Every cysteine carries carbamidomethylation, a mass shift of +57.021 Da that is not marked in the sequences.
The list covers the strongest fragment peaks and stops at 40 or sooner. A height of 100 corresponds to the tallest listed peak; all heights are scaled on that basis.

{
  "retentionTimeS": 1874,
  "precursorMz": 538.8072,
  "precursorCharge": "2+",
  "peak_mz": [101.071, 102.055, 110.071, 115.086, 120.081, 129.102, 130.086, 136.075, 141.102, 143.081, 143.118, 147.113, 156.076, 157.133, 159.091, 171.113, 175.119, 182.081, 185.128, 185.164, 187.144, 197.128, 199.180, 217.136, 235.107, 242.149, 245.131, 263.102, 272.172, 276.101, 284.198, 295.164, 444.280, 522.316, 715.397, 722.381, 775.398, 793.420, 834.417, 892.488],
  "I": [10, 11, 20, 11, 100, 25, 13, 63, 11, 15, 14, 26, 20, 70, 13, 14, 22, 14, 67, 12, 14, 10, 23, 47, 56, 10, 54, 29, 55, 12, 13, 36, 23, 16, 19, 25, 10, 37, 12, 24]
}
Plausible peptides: {"ALVASNLNFK": "90%"}
Intensity explained: 37%; Bond coverage: 4 of 9; Observed mass: 1075.600 Da; Stretches of unproven order: A1-L2, S5-F9
What each peak is: 120.081 [immonium F] | 129.102 [y1-H2O] | 130.086 [y1-NH3] | 147.113 [y1] | 157.133 [a2] | 185.128 [b2] | 284.198 [b3] | 722.381 [y6] | 793.420 [y7] | 892.488 [y8]

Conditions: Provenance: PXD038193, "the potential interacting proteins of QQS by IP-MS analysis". The sample derives from Arabidopsis thaliana. Experimental condition: material: anthers; time: flower stage 12-15; genotype: wild type; extract: anti-FLAG immunoprecipitation. Digestion was done with trypsin. Mass spectrometer LTQ, fragmentation HCD.